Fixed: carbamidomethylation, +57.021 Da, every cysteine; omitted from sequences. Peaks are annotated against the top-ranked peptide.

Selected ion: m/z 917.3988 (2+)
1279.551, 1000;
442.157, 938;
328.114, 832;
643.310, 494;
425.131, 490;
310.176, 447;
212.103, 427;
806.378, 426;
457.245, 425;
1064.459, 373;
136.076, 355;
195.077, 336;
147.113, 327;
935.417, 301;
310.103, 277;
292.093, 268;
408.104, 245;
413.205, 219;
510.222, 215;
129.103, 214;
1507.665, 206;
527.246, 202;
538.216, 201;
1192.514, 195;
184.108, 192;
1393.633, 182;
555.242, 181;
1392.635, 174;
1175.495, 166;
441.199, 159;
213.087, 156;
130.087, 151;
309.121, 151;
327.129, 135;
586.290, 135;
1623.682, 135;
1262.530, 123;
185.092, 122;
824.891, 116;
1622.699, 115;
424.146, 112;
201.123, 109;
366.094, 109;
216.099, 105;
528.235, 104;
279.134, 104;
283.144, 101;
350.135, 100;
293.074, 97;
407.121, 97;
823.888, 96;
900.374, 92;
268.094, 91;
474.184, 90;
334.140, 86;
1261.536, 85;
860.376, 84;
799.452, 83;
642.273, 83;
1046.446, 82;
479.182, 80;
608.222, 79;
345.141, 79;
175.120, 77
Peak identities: 147.11 y1 +K, 310.18 y2 +Y, 457.25 y3 +F, 586.29 y4 +E, 643.31 y5 +G, 806.38 y6 +Y, 935.42 y7 +E, 1064.46 y8 +E, 1192.51 y9 +Q, 1279.55 y10 +S, 1392.64 y11 +I, 1507.67 y12 +D, 1622.70 y13 +D, 860.38 y14²⁺ +P, 212.10 b2 +NP, 327.13 b3 +D, 442.16 b4 +D, 555.24 b5 +I, 642.27 b6 +S, 129.10 y1-H2O, 130.09 y1-NH3, 1046.45 y8-H2O, 1175.50 y9-NH3, 1261.54 y10-H2O, 1262.53 y10-NH3, 195.08 b2-NH3, 309.12 b3-H2O, 310.10 b3-NH3, 424.15 b4-H2O, 425.13 b4-NH3, 538.22 b5-NH3, 184.11 a2, 527.25 a5, 185.09 int(PD-CO), 201.12 int(IS), 213.09 int(PD), 216.10 int(SQ), 328.11 int(PDD), 334.14 int(GEF), 345.14 int(SQE), 350.14 int(EYG), 441.20 int(PDDI), 474.18 int(SQEE), 479.18 int(EEYG), 136.08 imm(Y), 1393.63 y11+i
Suggested sequence: NPDDISQEEYGEFYK
Assignment confidence: 99%
Alternative assignments: none found
Mods: none | Chemical formula: C81H112N18O31 | Backbone bonds with an ion: 14 of 14 | Source protein: Heat shock protein 83 (Q6SXP5) | Measured neutral mass: 1832.783 Da | Order not shown by the fragments: none

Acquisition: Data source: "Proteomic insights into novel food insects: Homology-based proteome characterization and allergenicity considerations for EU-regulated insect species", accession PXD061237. Six edible insect species were profiled by nanoflow LC-MS/MS to build homology-based protein databases and detect allergens. The design compares species rather than treatments. Recorded for this sample: material: dried whole insect powder. Digested with trypsin. The mass spectrometer was Q Exactive HF.